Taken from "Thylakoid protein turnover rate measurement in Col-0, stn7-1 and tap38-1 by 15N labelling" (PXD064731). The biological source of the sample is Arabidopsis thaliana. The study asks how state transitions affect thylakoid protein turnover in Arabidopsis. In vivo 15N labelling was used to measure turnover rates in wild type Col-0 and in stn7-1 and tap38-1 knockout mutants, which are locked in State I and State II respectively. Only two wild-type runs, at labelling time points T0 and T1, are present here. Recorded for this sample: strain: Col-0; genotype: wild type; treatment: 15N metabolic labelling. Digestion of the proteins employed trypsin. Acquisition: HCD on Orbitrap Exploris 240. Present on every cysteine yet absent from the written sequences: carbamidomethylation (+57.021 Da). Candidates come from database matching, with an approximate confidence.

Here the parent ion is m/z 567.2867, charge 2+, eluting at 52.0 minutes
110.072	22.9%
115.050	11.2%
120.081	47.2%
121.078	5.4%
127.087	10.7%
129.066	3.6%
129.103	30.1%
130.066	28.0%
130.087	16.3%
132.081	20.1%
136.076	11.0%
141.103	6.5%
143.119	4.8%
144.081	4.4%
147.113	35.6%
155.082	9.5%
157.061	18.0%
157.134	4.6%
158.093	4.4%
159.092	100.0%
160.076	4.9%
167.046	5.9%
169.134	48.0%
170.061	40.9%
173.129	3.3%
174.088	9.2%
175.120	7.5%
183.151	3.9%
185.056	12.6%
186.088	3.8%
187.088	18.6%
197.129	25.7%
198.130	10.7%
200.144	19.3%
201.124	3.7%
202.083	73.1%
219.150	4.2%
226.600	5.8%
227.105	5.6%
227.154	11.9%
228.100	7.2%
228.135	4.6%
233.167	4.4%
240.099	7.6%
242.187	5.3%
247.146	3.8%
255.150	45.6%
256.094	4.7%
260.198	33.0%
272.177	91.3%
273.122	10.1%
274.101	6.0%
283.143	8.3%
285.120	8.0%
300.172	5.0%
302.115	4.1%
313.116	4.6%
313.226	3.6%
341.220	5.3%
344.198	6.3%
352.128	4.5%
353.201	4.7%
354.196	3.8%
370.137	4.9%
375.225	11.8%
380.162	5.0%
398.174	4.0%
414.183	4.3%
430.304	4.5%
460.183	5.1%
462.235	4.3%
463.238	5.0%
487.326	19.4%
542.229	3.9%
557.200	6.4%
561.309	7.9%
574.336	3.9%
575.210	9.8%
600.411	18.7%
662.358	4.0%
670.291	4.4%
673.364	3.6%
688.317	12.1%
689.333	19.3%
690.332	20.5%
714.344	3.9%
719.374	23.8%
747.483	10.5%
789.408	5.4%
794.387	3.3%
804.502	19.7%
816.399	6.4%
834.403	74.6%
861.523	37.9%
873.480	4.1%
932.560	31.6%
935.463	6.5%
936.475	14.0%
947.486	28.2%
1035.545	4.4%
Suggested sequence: WIN(+0.98)GTWDLK
How sure: near certain
Modifications: deamidation on N3 | Error: +3.1 ppm | Cleavages seen: 8 of 8 | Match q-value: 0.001 | Measured neutral mass: 1132.559 Da
Peak assignments: {"imm W": 159.092, "a2": 272.177, "y7": 834.403, "y1": 147.113, "y2": 260.198, "y1-H2O": 129.103, "y8": 947.486, "y6": 719.374, "y1-NH3": 130.087, "y3": 375.225, "y4": 561.309, "y7-H2O": 816.399, "y2-H2O": 242.187, "internal N(+0.98)GTW": 460.183, "b2": 300.172, "b3-NH3": 398.174, "y5": 662.358}